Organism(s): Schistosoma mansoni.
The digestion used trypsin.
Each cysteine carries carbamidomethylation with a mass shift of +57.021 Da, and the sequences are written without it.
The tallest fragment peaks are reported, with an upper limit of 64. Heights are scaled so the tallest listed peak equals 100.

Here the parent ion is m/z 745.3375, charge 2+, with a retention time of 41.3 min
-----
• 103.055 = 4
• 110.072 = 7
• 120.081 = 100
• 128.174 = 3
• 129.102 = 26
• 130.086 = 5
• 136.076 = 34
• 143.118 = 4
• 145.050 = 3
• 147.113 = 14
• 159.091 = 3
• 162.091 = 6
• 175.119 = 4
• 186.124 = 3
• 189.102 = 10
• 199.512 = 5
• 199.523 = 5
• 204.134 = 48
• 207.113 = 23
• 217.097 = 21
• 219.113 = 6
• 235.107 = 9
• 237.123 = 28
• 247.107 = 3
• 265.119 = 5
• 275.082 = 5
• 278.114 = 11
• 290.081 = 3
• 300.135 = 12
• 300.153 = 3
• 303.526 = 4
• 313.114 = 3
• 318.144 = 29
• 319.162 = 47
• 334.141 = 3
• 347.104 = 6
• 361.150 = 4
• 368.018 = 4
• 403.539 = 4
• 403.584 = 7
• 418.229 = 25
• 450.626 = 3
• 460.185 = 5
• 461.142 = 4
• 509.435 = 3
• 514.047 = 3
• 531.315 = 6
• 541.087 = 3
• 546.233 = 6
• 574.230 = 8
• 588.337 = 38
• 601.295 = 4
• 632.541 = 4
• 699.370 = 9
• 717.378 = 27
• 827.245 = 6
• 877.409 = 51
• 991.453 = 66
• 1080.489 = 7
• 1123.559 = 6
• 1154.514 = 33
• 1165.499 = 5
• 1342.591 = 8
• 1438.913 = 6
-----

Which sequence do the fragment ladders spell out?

A precursor at m/z 745.3375 with charge 2+ means a neutral mass of 1488.660 Da.

The y ladder begins at 19.018 (water plus a proton) and is read from the C-terminus:
y1 147.113: +128.095 = K
y2 204.134: +57.021 = G
y3 319.162: +115.028 = possibly D
y4 418.229: +99.067 = V
y5 531.315: +113.086 = L/I
y6 588.337: +57.022 = G
y7 717.378: +129.041 = E
y8 877.409: +160.031 = C(+57.02)
y9 991.453: +114.044 = N
y10 1154.514: +163.061 = Y
y12 1342.591: +188.077 = tentatively G + M, or S + T, order unknown
Step from the final y ion to the whole peptide (MH+): 147.08 = F

The steps fix F<188.077>YNCEGLV<115.028>GK, where a mass stands for residues that they leave open. I and L are not distinguished.

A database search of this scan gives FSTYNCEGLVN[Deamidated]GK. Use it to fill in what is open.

188.077 Da is ST, whose residues add up to 188.080.
115.028 Da is N[Deamidated], whose residues add up to 115.027.
Calculated mass 1488.655 Da; observed 1488.660 Da.

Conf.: confident
Explained peaks: {"y1": 147.11, "y2": 204.13, "y3": 319.16, "y4": 418.23, "y5": 531.32, "y6": 588.34, "y7": 717.38, "y8": 877.41, "y9": 991.45, "y10": 1154.51, "y12": 1342.59, "b2": 235.11, "y1-H2O": 129.10, "y1-NH3": 130.09, "y2-H2O": 186.12, "y7-H2O": 699.37, "b2-H2O": 217.10, "b3-H2O": 318.14, "a2": 207.11, "internal TY-CO": 237.12, "internal TY-H2O": 247.11, "internal TY": 265.12, "internal NC": 275.08, "internal YN": 278.11, "internal CE": 290.08, "internal EGL": 300.15, "internal CEG": 347.10, "internal CEGL": 460.19, "internal NCEG": 461.14, "F immonium": 120.08, "Y immonium": 136.08}